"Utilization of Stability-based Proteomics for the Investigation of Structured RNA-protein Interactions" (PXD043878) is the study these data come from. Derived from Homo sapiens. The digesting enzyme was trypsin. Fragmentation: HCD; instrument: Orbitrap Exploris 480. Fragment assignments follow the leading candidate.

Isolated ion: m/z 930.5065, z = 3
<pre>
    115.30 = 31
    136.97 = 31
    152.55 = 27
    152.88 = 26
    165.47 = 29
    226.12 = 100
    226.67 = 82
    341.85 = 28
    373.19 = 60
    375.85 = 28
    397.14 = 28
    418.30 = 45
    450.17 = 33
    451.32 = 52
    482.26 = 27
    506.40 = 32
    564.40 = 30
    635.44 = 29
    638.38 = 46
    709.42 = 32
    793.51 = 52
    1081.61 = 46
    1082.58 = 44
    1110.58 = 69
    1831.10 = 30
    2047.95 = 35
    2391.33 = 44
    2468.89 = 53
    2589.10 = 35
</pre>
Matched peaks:
451.32: y1 +K[TMTpro]
564.40: y2 +I
635.44: y3 +A
1081.61: y7
418.30: b1 +[TMTpro]-L
638.38: b3 +GY
709.42: b4 +A
1110.58: b8
1082.58: a8
373.19: PQF internal
Match: [TMTpro]-LGYAGNTEPQFIIPSC[Methylthio]IAIK[TMTpro]
Match confidence: high
Formula: C115[13C]14H207N25[15N]4O34S2
Theoretical neutral mass: 2788.5153 Da
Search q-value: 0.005
Neutral mass: 2788.498 Da
Order taken from the database: G2-Y3, G5-E8, P9-I13, P14-I17